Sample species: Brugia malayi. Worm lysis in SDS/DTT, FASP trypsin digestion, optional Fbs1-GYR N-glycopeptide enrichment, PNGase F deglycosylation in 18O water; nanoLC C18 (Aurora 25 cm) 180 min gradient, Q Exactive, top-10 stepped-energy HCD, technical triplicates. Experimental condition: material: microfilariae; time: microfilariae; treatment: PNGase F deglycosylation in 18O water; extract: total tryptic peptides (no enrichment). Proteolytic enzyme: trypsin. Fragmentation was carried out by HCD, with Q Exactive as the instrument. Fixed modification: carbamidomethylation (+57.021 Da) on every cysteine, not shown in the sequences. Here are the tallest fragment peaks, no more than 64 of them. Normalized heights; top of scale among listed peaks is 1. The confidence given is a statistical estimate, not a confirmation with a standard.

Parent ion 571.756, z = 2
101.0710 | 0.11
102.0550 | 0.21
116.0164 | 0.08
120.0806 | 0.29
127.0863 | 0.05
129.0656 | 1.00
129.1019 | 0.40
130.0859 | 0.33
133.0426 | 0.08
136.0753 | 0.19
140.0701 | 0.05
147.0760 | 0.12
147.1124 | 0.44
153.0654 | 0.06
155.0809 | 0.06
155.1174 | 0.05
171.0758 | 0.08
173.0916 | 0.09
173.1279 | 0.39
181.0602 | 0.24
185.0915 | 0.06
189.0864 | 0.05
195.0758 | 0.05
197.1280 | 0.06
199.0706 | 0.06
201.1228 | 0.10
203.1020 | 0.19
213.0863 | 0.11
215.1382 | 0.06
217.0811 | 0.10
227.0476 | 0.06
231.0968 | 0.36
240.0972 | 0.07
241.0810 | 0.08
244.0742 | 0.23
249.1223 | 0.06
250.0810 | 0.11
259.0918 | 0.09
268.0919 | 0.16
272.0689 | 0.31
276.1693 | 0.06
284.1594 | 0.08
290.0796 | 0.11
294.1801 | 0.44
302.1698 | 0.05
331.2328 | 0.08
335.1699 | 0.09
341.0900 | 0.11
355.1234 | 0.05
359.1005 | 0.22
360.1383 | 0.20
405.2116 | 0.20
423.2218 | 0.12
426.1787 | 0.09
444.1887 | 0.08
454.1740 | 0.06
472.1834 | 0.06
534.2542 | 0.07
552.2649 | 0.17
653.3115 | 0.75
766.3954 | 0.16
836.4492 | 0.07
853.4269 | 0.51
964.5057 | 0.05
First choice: ECSITEEFK [0.99]
Chemical formula: C48H75N11O19S
Calculated mass: 1141.4961 Da
Matched intensity: 63%
Matched peaks: y1+ (147.11) | y2+ (294.18) | y3+ (423.22) | y4+ (552.26) | y5+ (653.31) | y6+ (766.40) | y7+ (853.43) | b2+ (290.08) | y1-H2O+ (129.10) | y1-NH3+ (130.09) | y2-H2O+ (276.17) | y3-H2O+ (405.21) | y4-H2O+ (534.25) | b2-H2O+ (272.07) | b3-H2O+ (359.10) | b4-H2O+ (472.18) | a1+ (102.06) | SI-CO internal (173.13) | IT-H2O internal (197.13) | SI internal (201.12) | TE-CO internal (203.10) | TE-H2O internal (213.09) | IT internal (215.14) | TE internal (231.10) | EE-H2O internal (241.08) | EE internal (259.09) | SIT-H2O internal (284.16) | SIT internal (302.17) | TEE internal (360.14) | Imm-F (120.08) | Imm-C(cam) (133.04)